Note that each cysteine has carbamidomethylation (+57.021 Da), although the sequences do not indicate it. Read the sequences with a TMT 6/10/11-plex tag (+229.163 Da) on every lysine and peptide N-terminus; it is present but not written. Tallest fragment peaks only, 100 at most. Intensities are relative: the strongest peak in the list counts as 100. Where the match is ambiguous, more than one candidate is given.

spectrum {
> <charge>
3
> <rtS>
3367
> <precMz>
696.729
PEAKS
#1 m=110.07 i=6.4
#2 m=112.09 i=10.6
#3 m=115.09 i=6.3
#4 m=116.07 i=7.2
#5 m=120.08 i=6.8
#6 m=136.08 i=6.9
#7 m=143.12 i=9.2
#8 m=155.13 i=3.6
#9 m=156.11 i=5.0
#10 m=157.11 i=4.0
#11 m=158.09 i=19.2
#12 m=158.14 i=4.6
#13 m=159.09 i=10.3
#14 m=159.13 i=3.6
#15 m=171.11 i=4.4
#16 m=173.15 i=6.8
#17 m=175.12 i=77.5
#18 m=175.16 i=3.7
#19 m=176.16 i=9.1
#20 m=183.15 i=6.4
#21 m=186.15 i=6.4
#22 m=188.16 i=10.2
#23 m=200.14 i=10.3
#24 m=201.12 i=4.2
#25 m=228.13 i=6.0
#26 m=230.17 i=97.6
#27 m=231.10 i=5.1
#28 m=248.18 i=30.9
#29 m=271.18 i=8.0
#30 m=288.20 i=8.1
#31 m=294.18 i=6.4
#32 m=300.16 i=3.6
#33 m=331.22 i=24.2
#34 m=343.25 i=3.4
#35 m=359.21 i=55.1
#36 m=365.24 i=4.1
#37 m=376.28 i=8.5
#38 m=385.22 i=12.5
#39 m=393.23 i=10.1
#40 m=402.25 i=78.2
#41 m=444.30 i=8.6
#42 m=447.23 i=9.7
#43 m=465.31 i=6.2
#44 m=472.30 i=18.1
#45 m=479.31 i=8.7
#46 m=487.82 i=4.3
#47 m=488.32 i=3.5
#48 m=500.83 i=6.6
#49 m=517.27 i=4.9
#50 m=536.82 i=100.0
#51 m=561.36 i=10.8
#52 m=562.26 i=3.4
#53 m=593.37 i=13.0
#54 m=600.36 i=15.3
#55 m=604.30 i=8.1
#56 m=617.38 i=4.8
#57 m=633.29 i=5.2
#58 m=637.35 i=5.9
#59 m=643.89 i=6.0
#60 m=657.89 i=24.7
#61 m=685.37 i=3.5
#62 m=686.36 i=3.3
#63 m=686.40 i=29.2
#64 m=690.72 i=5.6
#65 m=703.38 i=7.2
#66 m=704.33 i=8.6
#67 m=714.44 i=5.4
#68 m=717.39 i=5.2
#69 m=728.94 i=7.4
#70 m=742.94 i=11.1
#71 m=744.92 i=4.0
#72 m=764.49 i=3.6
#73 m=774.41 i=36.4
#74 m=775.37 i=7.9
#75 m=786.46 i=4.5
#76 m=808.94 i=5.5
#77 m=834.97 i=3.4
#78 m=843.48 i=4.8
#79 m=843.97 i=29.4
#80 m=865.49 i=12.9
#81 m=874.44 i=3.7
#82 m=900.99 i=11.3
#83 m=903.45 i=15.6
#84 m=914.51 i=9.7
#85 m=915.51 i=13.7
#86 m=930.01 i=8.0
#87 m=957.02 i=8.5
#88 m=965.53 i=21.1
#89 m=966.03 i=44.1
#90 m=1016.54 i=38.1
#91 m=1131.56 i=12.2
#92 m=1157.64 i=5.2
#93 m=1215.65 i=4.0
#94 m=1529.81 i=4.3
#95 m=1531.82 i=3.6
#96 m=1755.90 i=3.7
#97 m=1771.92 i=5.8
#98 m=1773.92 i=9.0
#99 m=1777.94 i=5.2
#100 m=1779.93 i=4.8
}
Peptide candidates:
* EIQKDIEGLSDNLR (0.99)
Elemental formula: C84[13C]8H156N22[15N]2O30
Share of listed intensity explained: 66%
Cleavages seen: 13 of 13
Fragment matches: 112.09 is imm(R-NH3), 143.12 is int(GL-CO), 157.11 is y1-H2O, 158.09 is y1-NH3, 171.11 is int(GL), 175.12 is y1, 200.14 is int(NL-CO), 201.12 is int(LS), 228.13 is int(NL), 230.17 is whole tag, 271.18 is y2-NH3, 288.20 is y2, 300.16 is int(IEG), 331.22 is a1, 359.21 is b1, 385.22 is y3-NH3, 402.25 is y3, 444.30 is a2, 472.30 is b2, 479.31 is b4++, 517.27 is y4, 536.82 is b5++, 593.37 is b6++, 600.36 is b3, 604.30 is y5, 657.89 is b7++, 686.40 is b8++, 690.72 is precursor-H2O+++, 714.44 is int(IQKD), 717.39 is y6, 742.94 is b9++, 744.92 is y11++, 774.41 is y7, 786.46 is b10++, 808.94 is y12++, 834.97 is b11-H2O++, 843.97 is b11++, 865.49 is y13++, 900.99 is b12++, 903.45 is y8, 1016.54 is y9, 1131.56 is y10

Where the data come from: The biological source of the sample is Synechococcus elongatus PCC 7942 = FACHB-805. Sample conditions: strain: PCC 7942. Proteolysis: trypsin. Instrument = Q Exactive HF.